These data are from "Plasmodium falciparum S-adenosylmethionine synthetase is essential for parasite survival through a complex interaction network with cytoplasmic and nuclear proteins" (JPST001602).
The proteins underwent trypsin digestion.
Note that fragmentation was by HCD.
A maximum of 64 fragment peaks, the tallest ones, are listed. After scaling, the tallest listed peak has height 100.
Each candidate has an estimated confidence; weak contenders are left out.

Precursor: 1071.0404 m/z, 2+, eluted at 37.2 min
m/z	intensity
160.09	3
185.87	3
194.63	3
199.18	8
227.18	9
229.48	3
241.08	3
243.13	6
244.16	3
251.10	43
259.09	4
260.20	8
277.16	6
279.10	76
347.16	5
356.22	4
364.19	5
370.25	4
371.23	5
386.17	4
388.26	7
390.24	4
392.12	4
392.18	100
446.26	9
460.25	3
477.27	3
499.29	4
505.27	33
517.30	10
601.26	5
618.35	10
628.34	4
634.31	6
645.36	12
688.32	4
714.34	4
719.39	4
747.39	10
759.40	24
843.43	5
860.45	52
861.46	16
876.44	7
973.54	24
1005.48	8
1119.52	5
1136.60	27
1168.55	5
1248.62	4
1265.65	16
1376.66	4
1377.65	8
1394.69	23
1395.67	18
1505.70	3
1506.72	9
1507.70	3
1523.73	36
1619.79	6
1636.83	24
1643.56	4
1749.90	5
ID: DYLLLEEEYITNQEQIK (99%)
PTMs: none; Formula: C96H149N21O34; Calculated mass: 2140.0576 Da; Precursor error: +4.0 ppm; Share of listed intensity explained: 85%; Bond coverage: 14 of 16
Interpreted peaks:
199.18 → internal-LL-28
227.18 → internal-LL
241.08 → internal-EE-18
243.13 → internal-LE
251.10 → a2
259.09 → internal-EE
260.20 → y2
277.16 → internal-YL
279.10 → b2
356.22 → internal-LLE
364.19 → a3
370.25 → y3-18
371.23 → y3-17
386.17 → internal-QEQ
388.26 → y3
390.24 → internal-YLL
392.18 → b3
477.27 → a4
499.29 → y4-18
505.27 → b4
517.30 → y4
618.35 → b5
628.34 → y5-17
645.36 → y5
747.39 → b6
759.40 → y6
843.43 → y7-17
860.45 → y7
876.44 → b7
973.54 → y8
1005.48 → b8
1136.60 → y9
1168.55 → b9
1248.62 → y10-17
1265.65 → y10
1377.65 → y11-17
1394.69 → y11
1506.72 → y12-17
1523.73 → y12
1619.79 → y13-17
1636.83 → y13
1749.90 → y14